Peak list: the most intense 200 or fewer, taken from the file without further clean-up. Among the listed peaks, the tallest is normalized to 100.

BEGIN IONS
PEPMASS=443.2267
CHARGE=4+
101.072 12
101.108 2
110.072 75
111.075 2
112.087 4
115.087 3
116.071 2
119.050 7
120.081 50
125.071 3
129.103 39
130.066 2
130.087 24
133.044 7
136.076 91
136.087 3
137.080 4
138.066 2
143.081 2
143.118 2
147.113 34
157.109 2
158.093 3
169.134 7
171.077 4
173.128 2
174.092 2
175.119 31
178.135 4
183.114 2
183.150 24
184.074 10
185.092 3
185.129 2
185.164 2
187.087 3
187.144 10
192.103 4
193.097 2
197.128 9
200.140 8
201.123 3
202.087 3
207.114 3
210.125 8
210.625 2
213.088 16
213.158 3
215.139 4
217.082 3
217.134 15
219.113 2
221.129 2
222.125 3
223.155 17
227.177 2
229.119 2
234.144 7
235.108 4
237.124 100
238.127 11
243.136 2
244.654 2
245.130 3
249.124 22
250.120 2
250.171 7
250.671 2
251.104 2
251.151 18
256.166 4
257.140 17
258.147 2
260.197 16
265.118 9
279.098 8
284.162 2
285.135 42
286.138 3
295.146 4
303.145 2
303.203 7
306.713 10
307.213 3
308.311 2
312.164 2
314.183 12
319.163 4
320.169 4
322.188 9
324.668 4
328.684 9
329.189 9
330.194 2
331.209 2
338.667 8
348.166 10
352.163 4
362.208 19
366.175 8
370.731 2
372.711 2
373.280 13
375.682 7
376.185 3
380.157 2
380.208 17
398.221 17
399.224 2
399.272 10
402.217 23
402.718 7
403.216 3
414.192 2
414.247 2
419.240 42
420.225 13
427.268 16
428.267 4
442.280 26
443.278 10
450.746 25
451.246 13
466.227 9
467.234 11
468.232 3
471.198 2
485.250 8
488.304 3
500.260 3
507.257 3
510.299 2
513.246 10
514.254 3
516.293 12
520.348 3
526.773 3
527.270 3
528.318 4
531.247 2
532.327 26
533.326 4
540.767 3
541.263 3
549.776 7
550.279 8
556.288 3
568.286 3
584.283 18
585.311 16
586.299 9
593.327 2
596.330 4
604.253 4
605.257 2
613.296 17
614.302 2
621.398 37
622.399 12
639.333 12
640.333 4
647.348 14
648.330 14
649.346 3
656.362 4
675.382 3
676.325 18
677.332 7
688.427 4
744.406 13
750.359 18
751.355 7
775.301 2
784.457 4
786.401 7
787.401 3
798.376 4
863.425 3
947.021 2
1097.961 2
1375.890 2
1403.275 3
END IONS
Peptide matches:
1) KAGGITYDTIHFFGDK (confident)
Mods: none
Formula: C82H120N20O24
Intensity explained: 27%
Bond coverage: 9 of 15
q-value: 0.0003
Taxon: Neurospora crassa
Neutral mass: 1768.878 Da
Residues whose order the peaks leave open: K1-A2, Y7-I10, G14-D15
Ions assigned:
imm(Y) 136.076
imm(H) 110.072
b3-18^2+ 120.081
y1-18 129.103
y1 147.113
y1-17 130.087
y6 750.359
int. IHF 398.221
y5 613.296
b5 427.268
b4 314.183
a5 399.272
y4 466.227
b2 200.140
y6^2+ 375.682
y3 319.163
b6 528.318
imm(Y) isotope 137.080
b5 isotope 428.267
y6^2+ isotope 376.185
imm(H) isotope 111.075
b2-17 183.114
y5 isotope 614.302
int. IHF isotope 399.224
b6-18 510.299
a1 101.108

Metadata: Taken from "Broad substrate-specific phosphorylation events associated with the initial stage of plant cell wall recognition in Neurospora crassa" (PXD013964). Species sampled: Neurospora crassa. Experimental condition: strain: FGSC 2489; genotype: wild type; medium: Vogel's salts, pre-grown on 2% sucrose; treatment: D-xylose; dose: 2 mM; time: 2 minute. The protease here was trypsin. Source instrument: Q Exactive.